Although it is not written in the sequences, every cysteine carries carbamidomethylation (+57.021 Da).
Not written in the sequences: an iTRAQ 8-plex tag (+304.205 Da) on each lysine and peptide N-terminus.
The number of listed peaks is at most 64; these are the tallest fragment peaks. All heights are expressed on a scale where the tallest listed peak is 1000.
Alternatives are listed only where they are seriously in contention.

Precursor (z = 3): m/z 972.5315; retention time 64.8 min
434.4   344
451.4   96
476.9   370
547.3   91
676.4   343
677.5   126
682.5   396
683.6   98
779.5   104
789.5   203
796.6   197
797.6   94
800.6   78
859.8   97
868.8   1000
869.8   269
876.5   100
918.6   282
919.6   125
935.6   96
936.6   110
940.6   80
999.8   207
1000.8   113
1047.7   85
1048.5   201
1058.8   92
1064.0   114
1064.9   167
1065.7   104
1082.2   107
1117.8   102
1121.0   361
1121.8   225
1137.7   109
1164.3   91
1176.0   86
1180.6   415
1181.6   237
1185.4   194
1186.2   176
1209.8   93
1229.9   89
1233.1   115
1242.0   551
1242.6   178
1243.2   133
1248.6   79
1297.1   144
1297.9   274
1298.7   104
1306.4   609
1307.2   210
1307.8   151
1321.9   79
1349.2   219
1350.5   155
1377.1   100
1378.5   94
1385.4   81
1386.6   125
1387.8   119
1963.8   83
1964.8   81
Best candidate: ELELEFDLGNLLASDRNPPTVLR (99%)
Chemical formula: C122[13C]7H211N34[15N]O41
Calculated monoisotopic mass: 2914.5707 Da
Intensity explained: 53%
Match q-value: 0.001
Matched peaks: {"434.4": "b1", "476.9": "y8^2", "547.3": "b2", "676.4": "b3", "677.5": "b3 M+1", "682.5": "y6", "683.6": "y6 M+1", "779.5": "y7-NH3", "789.5": "b4 or b11^2", "796.6": "y7", "797.6": "y7 M+1", "868.8": "y16^2", "918.6": "b5", "919.6": "b5 M+1", "935.6": "y8-NH3", "999.8": "y18^2", "1064.0": "y19^2", "1117.8": "b17^2", "1121.0": "y20^2", "1137.7": "y10-NH3", "1180.6": "b7", "1181.6": "b7 M+1", "1185.4": "y21^2", "1242.0": "y22^2", "1321.9": "y12-NH3"}

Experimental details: Sample organism: Rattus rattus. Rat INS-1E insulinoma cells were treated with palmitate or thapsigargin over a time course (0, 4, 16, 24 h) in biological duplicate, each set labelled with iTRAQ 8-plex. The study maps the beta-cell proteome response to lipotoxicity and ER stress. Sample details: material: INS-1E insulinoma cells; strain: INS-1E. Peptides were generated by digestion with trypsin. Precursors were fragmented using CID; instrument: LTQ Orbitrap Velos. The fragment scans are low resolution (about ±0.5 m/z).